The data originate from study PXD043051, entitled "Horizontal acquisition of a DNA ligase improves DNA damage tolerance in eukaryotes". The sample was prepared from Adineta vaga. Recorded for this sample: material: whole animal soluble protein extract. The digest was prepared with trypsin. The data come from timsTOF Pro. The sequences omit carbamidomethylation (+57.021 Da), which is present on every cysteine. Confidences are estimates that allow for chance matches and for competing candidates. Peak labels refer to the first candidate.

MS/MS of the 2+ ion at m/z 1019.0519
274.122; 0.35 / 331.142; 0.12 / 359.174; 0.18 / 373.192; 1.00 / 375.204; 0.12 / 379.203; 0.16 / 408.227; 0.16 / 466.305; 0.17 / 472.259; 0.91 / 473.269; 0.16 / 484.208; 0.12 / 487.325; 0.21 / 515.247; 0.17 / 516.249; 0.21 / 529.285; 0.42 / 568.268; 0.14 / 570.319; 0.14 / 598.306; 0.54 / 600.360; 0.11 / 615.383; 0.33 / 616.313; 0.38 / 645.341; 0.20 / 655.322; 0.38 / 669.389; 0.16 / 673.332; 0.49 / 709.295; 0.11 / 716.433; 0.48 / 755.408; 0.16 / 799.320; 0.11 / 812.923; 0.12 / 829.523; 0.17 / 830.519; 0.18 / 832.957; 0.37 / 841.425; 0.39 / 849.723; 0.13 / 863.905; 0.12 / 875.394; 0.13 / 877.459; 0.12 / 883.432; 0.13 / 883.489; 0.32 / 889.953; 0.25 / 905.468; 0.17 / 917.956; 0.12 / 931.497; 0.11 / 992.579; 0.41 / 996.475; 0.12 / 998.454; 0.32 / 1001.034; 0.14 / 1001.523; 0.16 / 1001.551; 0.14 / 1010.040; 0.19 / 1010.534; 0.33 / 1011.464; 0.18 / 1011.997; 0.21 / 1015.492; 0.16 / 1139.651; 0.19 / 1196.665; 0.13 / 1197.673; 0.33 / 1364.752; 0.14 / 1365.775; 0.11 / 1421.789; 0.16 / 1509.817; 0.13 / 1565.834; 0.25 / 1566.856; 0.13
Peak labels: b2 at 274.122, int CVV at 359.174, b3 at 373.192, b4 at 472.259, y4 at 487.325, b5 at 529.285, y9++ at 570.319, b6-H2O at 598.306, y5 at 615.383, b6 at 616.313, a7 at 645.341, b7-H2O at 655.322, b7 at 673.332, y6 at 716.433, y7 at 829.523, y7 M+1 at 830.519, y16++ at 832.957, b9 at 841.425, y8 at 992.579, precursor-H2O++ at 1010.040, precursor-NH3++ at 1010.534, y9 at 1139.651, y10 at 1196.665, y12 at 1364.752, y13 at 1421.789, y15 at 1565.834
Proposed peptide: ICVVGSGPAGFYLTQNLLK
Confidence: 0.95
Mods: only the fixed ones; Calculated monoisotopic mass: 2036.0765 Da; Mass error: +6.3 ppm; Matched intensity: 60%; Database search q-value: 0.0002; Precursor neutral mass: 2036.089 Da